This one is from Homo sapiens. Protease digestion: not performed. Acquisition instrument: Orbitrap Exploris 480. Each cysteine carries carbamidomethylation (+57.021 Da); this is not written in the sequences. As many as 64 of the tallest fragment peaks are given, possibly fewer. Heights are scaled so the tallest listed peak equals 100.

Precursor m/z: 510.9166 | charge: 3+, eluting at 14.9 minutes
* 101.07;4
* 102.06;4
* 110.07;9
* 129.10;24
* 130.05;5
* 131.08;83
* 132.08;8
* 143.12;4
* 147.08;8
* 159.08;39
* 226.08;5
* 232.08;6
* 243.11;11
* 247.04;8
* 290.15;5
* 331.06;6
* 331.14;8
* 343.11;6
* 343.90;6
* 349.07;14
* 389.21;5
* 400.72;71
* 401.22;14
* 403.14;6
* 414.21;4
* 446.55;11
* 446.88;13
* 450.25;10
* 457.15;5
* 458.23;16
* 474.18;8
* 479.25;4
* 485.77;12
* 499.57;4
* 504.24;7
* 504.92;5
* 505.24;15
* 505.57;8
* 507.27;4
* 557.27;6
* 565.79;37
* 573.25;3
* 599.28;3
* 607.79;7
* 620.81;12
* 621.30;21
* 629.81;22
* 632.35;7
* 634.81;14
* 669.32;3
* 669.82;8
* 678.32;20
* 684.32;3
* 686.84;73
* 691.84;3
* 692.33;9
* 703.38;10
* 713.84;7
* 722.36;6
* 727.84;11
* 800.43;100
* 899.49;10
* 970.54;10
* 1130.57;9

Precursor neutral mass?
1529.728 Da, calculated as (m/z − 1.00728) × 3.

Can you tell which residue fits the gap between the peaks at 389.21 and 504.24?
The separation is 115.03, consistent with aspartate (D) at residue mass 115.03.

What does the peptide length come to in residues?
The peptide is 14 residues long.

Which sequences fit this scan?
{"SANQCAVPAKDRVD": "99%"}

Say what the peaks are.
m/z 389.21: y3
m/z 504.24: y4
m/z 703.38: y6
m/z 800.43: y7
m/z 400.72: y7^2
m/z 899.49: y8
m/z 450.25: y8^2
m/z 970.54: y9
m/z 485.77: y9^2
m/z 1130.57: y10
m/z 565.79: y10^2
m/z 629.81: y11^2
m/z 686.84: y12^2
m/z 458.23: y12^3
m/z 722.36: y13^2
m/z 159.08: b2
m/z 557.27: y10-NH3^2
m/z 620.81: y11-H2O^2
m/z 621.30: y11-NH3^2
m/z 678.32: y12-NH3^2
m/z 713.84: y13-NH3^2
m/z 131.08: a2
m/z 504.92: parent-H2O^3
m/z 505.24: parent-NH3^3
m/z 232.08: internal CA
m/z 243.11: internal NQ
m/z 331.14: internal CAV
m/z 403.14: internal NQC
m/z 474.18: internal ANQC
m/z 101.07: imm Q